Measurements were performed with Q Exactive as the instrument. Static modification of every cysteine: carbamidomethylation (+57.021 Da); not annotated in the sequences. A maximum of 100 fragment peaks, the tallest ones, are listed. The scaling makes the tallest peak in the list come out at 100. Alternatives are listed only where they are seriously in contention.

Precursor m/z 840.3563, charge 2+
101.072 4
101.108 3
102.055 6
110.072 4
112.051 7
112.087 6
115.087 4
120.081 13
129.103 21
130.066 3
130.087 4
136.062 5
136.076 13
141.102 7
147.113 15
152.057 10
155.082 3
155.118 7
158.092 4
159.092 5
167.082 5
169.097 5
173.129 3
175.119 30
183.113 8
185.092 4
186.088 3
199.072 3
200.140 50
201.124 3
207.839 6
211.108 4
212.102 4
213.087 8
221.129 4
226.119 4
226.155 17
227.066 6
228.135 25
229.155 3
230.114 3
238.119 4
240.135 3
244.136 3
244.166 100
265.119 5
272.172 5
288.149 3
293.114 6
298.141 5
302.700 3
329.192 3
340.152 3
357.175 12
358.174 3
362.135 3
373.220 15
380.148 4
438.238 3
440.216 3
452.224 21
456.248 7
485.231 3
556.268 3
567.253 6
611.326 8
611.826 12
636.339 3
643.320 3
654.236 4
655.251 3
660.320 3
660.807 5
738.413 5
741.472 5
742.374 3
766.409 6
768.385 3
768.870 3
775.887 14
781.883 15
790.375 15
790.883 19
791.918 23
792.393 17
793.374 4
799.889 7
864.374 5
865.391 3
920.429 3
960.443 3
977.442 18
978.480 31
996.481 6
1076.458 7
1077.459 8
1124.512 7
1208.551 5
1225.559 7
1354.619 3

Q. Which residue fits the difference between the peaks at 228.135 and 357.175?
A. Gap 129.040: glutamate (E), residue mass 129.043.

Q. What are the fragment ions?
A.
175.119 y1
452.224 y4
567.253 y5
228.135 b2
357.175 b3
790.375 b7
158.092 y1-17
920.429 y9-98
977.442 y10-98
1124.512 y11-98
1225.559 y12-98
211.108 b2-17
340.152 b3-17
440.216 b4-18
200.140 a2
101.072 Q immonium
102.055 E immonium
112.087 R-17 immonium
120.081 F immonium
136.076 Y immonium
358.174 b3 M+1

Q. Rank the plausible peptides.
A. NIETFGQGS(+79.97)VDGGYR, almost certain

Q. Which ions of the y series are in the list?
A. y1, y4 and y5.

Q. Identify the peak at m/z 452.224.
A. The peak at m/z 452.224 comes from y4, that is, the last 4 residues (GGYR), charge 1+.